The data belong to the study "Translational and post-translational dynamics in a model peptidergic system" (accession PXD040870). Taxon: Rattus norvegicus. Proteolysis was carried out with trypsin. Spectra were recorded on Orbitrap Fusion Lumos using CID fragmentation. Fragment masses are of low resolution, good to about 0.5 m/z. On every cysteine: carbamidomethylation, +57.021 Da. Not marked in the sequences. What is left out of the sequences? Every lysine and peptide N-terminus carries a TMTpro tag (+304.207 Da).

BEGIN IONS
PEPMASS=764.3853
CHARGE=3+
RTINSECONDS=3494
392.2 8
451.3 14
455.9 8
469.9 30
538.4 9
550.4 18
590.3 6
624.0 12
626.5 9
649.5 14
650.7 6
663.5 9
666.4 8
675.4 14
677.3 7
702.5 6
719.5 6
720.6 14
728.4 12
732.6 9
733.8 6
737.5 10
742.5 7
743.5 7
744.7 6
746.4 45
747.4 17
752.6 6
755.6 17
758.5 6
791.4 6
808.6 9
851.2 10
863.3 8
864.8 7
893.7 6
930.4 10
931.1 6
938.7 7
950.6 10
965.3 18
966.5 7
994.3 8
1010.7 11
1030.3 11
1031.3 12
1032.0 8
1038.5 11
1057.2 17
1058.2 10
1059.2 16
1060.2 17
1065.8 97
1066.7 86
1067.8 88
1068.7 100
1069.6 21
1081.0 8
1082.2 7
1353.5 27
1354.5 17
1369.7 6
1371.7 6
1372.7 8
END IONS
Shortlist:
  SNKPGSFNCQMCPR: 99%
Chemical formula: C83[13C]14H157N25[15N]4O28S3
Matched intensity: 19%
Bond coverage: 9 of 13
Peptide ends: one end was not made by the enzyme
Order taken from the database: P4-F7, C9-Q10
Peak identities:
ion	m/z
y6	851.2
y7	965.3
y11	1353.5
y11(2+)	677.3
y12(2+)	893.7
y13(2+)	950.6
b1	392.2
b3	938.7
b3(2+)	469.9
b10(2+)	864.8
b11(2+)	930.4
b12(2+)	1010.7
b13(2+)	1059.2
precursor-H2O(3+)	758.5
y7 13C	966.5
y11 13C	1354.5